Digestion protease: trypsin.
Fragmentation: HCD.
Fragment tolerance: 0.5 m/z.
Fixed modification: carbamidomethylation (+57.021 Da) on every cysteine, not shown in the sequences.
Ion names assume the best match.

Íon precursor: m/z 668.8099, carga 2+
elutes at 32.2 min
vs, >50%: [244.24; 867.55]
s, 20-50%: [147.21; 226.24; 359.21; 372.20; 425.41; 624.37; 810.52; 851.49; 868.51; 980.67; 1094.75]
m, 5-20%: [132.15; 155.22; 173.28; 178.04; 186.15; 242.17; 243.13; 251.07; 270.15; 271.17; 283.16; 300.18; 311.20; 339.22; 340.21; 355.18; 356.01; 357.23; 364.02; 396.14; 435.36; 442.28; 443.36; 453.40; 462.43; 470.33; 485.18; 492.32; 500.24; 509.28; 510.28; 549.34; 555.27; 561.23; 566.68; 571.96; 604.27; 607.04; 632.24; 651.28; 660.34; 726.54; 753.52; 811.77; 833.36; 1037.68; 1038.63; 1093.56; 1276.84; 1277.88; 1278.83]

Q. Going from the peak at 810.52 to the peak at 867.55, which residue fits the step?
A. Delta = 57.03; match: glycine (G) (residue mass 57.02).

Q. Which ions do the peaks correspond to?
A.
ion	m/z
y1 +K	147.21
y2 +P	244.24
y3 +D	359.21
y7	753.52
y8 +G	810.52
y9 +G	867.55
y10 +L	980.67
y11 +G	1037.68
y12 +G	1094.75
b3 +GGQ	243.13
b4 +G	300.18
b5 +G	357.23
b6 +L	470.33
b13	1093.56
b4-NH3	283.16
b5-H2O	339.22
b5-NH3	340.21
b6-NH3	453.40
b7-H2O	509.28
b9-NH3	624.37
a6	442.28
b3-NH3 or y2-H2O	226.24
y9 isotope	868.51
y11 isotope	1038.63

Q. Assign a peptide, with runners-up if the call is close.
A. GGQGGLGGGSSYDPK (secure, 99%)

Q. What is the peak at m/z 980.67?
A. The peak at m/z 980.67 belongs to y10, i.e. the last 10 residues (LGGGSSYDPK), charge 1+.

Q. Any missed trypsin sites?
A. No site was missed.

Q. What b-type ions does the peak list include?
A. b3, b4, b5, b6 and b13.